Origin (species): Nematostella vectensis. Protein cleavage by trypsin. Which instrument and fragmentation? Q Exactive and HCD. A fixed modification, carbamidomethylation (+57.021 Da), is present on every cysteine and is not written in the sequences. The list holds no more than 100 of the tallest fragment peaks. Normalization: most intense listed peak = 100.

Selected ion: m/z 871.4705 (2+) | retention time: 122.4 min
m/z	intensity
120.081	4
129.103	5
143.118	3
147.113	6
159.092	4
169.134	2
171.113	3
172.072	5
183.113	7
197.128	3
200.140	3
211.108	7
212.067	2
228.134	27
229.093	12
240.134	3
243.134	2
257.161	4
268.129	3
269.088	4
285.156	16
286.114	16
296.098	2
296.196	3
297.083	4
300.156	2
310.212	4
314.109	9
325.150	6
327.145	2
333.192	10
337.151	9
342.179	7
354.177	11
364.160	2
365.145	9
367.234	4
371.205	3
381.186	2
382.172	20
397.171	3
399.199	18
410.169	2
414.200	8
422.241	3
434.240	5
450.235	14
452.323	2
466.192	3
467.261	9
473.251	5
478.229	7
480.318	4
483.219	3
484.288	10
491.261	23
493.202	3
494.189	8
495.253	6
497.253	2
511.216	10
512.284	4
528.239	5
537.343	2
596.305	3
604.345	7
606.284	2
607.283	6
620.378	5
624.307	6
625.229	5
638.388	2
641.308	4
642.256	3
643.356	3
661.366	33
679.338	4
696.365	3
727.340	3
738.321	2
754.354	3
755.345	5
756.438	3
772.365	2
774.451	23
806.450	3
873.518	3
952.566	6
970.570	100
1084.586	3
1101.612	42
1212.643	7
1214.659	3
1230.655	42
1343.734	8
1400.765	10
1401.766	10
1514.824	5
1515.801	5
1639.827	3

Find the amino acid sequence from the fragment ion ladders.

The neutral mass calculated from the precursor m/z 871.4705 and charge 2+ is 1740.926 Da.

y ions: C-terminus first, starting mass water plus a proton (19.018):
y1 147.113: +128.095 = K
y2 333.192: +186.079 = W
y3 434.240: +101.048 = T
y4 491.261: +57.021 = G
y5 604.345: +113.084 = L/I
y6 661.366: +57.021 = G
y7 774.451: +113.085 = L/I
y8 873.518: +99.067 = V
y9 970.570: +97.052 = P
y10 1101.612: +131.042 = M
y11 1230.655: +129.043 = E
y12 1343.734: +113.079 = L/I
y13 1400.765: +57.031 = G
Final y -> MH+: 341.17 = an unresolved gap

b-ion ladder, read starting at the N-terminus, from a single proton (1.007):
b2 228.134: +227.127 = a gap that may be A + R, or L/I + N, or Q + V (this step gives no order)
b3 342.179: +114.045 = N
b4 399.199: +57.020 = G
b5 512.284: +113.085 = L/I
b7 772.365: +260.081 = a gap that may be E + M (this step gives no order)

These steps get as far as {227.127}NGLEMPVLGLGTWK, leaving the gaps open. Each L may be isoleucine.

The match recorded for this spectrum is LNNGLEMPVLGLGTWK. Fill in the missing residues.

The gap of 227.127 is LN, calculated 227.127.
Its calculated mass is 1740.923 Da, and the precursor gives 1740.926.

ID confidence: 99%
Assignments:
129.103: y1-H2O
143.118: GL-CO internal
147.113: y1
159.092: W immonium
169.134: PV-CO internal
171.113: GL internal
172.072: NG internal
197.128: PV internal
200.140: a2
211.108: b2-NH3
228.134: b2
229.093: NN internal
243.134: LE internal
285.156: NGL internal
286.114: NNG internal
300.156: GLE internal
310.212: PVL internal
325.150: b3-NH3
333.192: y2
342.179: b3
367.234: PVLG internal
371.205: a4
381.186: b4-H2O
382.172: b4-NH3
399.199: b4
414.200: NGLE internal
434.240: y3
473.251: y4-H2O
480.318: PVLGL internal
484.288: a5
491.261: y4
495.253: b5-NH3
512.284: b5
537.343: PVLGLG internal
604.345: y5
643.356: y6-H2O
661.366: y6
754.354: b7-H2O
755.345: b7-NH3
756.438: y7-H2O
772.365: b7
774.451: y7
873.518: y8
952.566: y9-H2O
970.570: y9
1084.586: y10-NH3
1101.612: y10
1212.643: y11-H2O
1230.655: y11
1343.734: y12
1400.765: y13
1401.766: y13 iso1